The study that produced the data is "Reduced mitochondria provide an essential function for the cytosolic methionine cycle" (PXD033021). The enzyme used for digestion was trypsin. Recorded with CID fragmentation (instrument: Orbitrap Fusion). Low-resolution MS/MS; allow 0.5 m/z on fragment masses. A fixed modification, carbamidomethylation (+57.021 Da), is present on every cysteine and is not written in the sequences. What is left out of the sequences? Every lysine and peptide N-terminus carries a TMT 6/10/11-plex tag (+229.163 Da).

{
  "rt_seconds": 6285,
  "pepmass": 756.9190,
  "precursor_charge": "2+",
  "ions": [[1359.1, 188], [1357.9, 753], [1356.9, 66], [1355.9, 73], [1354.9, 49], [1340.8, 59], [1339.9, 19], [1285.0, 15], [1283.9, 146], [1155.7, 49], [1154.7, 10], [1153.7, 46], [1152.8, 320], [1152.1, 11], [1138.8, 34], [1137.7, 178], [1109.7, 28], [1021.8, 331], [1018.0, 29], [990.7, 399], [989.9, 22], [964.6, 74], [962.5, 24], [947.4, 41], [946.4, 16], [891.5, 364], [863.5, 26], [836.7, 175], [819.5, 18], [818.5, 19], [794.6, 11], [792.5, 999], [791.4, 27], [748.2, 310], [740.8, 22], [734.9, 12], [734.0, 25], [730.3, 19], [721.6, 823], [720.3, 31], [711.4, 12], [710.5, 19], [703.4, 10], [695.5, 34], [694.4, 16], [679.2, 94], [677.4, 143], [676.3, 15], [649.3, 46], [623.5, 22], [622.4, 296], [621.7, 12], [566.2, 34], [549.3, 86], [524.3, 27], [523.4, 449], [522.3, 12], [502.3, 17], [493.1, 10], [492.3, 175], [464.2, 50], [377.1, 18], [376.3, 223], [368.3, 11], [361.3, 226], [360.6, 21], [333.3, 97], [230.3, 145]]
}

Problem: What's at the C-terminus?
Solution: Residue: lysine (K).

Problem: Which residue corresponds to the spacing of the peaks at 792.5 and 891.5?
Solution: The observed gap, 99.0, agrees with the residue mass of valine (V), 99.1.

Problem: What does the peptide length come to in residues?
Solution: A total of 9 residues.

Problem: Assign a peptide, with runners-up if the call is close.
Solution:
1) MMGQDVVFK: 99%

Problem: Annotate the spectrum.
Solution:
792.5  b(5)
721.6  y(4)
523.4  y(2)
990.7  b(7)
891.5  b(6)
1021.8  y(7)
1152.8  y(8)
748.2  precursor-18(2+)
622.4  y(3)
361.3  b(1)
376.3  y(1)
1137.7  b(8)
836.7  y(5)
492.3  b(2)
677.4  b(4)
333.3  a(1)
549.3  b(3)
964.6  y(6)
464.2  a(2)
1153.7  y(8)+i
649.3  a(4)
1138.8  b(8)+i
1109.7  a(8)
524.3  y(2)+i
863.5  a(6)
962.5  a(7)
623.5  y(3)+i
493.1  b(2)+i